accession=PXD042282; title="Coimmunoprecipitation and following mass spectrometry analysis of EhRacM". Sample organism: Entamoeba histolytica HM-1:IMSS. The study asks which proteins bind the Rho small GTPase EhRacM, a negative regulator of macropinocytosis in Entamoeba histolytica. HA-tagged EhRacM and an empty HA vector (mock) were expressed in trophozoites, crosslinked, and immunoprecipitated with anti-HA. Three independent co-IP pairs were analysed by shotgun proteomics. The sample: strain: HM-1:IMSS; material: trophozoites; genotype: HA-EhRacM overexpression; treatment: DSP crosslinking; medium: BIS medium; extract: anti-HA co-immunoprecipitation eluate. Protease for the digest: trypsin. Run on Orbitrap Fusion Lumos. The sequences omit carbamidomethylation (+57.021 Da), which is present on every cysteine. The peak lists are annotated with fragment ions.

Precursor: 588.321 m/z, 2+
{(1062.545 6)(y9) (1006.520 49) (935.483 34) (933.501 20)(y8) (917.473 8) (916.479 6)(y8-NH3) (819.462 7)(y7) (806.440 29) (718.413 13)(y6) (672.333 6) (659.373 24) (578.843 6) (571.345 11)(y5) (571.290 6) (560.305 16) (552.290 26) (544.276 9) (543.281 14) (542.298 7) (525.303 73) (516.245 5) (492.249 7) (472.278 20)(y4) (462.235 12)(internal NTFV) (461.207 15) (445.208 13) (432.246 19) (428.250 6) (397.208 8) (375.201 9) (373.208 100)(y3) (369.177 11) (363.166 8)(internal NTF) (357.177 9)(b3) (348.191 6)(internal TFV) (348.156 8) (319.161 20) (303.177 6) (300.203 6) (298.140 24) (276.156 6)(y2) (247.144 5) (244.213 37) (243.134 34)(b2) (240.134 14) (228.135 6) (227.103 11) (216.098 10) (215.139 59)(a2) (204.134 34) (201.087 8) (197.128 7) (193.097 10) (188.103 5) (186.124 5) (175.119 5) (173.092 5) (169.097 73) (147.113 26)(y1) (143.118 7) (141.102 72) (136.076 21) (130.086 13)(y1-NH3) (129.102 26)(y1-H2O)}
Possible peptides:
* LENTFVVPEK | 0.99
PTMs: none
Theoretical neutral mass: 1174.6234 Da
Explained intensity: 32%
Protein: Uncharacterized protein (EHI_167700, C4M7Z1)
Residues: 250-259
Protein's organism: Entamoeba histolytica
Neutral mass: 1174.627 Da
Residues the ladder does not order: none
Further peaks fit a co-eluting peptide: APAEFVQIDGK, 2+, precursor 587.81. Ions: b2 169.10, y2 204.13, b3 240.13, y3 319.16, b4 369.18, y4 432.25, b5 516.25, y5 560.31, y6 659.37, y7 806.44, y8 935.48, y9 1006.52